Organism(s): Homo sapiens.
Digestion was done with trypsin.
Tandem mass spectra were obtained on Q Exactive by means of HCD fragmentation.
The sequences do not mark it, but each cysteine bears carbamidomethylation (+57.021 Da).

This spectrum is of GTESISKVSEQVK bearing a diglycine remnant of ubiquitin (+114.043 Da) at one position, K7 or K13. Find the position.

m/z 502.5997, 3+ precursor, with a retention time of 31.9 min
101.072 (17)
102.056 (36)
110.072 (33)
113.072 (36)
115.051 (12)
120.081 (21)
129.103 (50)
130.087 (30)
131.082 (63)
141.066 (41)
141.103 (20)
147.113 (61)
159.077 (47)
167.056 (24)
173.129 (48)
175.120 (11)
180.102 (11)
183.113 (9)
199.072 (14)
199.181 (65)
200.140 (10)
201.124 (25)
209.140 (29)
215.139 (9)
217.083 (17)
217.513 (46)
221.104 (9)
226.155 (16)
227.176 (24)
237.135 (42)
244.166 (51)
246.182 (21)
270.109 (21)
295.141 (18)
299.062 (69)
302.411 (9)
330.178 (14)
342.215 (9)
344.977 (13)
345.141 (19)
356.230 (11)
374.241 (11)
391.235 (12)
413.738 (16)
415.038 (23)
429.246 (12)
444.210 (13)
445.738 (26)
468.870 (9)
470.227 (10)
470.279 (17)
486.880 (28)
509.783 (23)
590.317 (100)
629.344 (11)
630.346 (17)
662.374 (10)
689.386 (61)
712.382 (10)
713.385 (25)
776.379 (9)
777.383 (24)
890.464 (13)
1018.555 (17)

What is seen for y1 at 147.113, y5 at 590.317 and y6 at 689.386 fits K7 and does not fit K13. It sits on K7: GTESISK[GG]VSEQVK.

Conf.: 99%
Peak annotations:
101.07  Imm-Q
102.06  Imm-E
129.10  y1-H2O
130.09  y1-NH3
131.08  a2
141.07  b2-H2O
147.11  y1
159.08  b2
246.18  y2
270.11  b3-H2O
345.14  int(SEQ)
356.23  y3-H2O
374.24  y3
429.25  int(SK[GG]V)
444.21  int(VSEQ)
470.23  b5-H2O
509.78  y8++
590.32  y5
689.39  y6
1018.56  y8